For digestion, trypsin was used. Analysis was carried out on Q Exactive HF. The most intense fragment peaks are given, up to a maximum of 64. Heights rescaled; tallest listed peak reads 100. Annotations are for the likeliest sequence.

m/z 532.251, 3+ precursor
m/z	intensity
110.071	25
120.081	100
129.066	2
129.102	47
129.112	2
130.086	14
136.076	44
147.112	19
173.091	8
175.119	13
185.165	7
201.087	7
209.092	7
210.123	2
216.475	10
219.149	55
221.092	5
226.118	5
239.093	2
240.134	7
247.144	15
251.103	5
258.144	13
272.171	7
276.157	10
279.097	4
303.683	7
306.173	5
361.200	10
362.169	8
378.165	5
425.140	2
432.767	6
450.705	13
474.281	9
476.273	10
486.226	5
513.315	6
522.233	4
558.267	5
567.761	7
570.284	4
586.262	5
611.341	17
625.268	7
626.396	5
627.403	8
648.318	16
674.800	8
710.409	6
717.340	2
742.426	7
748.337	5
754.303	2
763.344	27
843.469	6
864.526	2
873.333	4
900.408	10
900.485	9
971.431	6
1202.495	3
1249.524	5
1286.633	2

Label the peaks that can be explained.
immonium H: 110.071
immonium F: 120.081
y1-H2O: 129.102
y1-NH3: 130.086
immonium Y: 136.076
y1: 147.112
a2: 219.149
b2: 247.144
int(DY-CO): 251.103
y2-H2O: 258.144
y2: 276.157
int(DY): 279.097
int(FVD): 362.169
int(VDY): 378.165
int(HN(deam)GD): 425.140
y8^2: 450.705
y4: 476.273
y9^2: 486.226
y10^2: 567.761
y11^2: 625.268
y6: 648.318
y12^2: 674.800
y13^2: 748.337
y7: 763.344
y8: 900.408
y9: 971.431
y11: 1249.524

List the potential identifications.
- VFVDYAHN(deam)GDSLEK [99%]